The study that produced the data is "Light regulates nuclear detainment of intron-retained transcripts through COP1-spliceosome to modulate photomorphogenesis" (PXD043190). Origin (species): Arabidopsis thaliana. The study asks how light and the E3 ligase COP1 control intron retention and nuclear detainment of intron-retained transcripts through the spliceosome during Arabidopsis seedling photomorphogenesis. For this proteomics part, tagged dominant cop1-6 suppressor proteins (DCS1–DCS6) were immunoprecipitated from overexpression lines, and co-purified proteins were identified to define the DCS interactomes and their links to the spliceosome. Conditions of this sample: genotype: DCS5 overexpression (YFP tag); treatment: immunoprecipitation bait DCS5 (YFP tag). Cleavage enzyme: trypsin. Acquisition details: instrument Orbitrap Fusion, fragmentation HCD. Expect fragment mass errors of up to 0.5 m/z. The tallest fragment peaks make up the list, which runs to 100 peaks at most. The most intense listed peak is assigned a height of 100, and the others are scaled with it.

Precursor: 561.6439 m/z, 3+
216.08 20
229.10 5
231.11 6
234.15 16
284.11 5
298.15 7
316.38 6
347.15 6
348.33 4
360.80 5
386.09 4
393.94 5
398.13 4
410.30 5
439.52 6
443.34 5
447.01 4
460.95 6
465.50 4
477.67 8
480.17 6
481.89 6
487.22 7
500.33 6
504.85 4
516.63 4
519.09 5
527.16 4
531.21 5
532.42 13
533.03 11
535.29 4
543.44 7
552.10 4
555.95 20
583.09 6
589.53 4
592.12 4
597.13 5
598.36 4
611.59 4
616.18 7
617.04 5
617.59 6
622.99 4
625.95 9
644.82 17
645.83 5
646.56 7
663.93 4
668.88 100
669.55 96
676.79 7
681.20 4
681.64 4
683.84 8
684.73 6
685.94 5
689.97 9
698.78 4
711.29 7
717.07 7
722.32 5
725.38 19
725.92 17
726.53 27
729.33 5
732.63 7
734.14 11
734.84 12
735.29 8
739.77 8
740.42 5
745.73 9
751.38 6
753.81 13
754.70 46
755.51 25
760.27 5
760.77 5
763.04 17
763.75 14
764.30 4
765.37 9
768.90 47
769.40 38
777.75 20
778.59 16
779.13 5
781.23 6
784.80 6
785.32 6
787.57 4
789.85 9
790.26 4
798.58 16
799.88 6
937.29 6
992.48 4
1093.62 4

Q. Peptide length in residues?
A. 16 residues in total.

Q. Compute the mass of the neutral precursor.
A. It comes to 1681.910 Da, via (m/z − 1.00728) × 3.

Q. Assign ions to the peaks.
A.
ion	m/z
y2+ +SK	234.15
y3+ +L	347.15
y7+	729.33
y13++	734.84
y14++ +G	763.04
y15+++ +A	533.03
b3+ +SAG	216.08
b13++	668.88
b15++ +LS	768.90
b14++ or y13-H2O++	725.38
y15++ or b8+	798.58
p-H2O+++	555.95

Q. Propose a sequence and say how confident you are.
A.
  SAGVTRPERPGLDLSK	0.99

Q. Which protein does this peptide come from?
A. NAD(P)-binding Rossmann-fold superfamily protein (At4g18810, F4JRN8), residues 448 to 463 (shared; other genes: 2).

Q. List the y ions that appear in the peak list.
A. y2, y3, y7, y13, y14 and y15.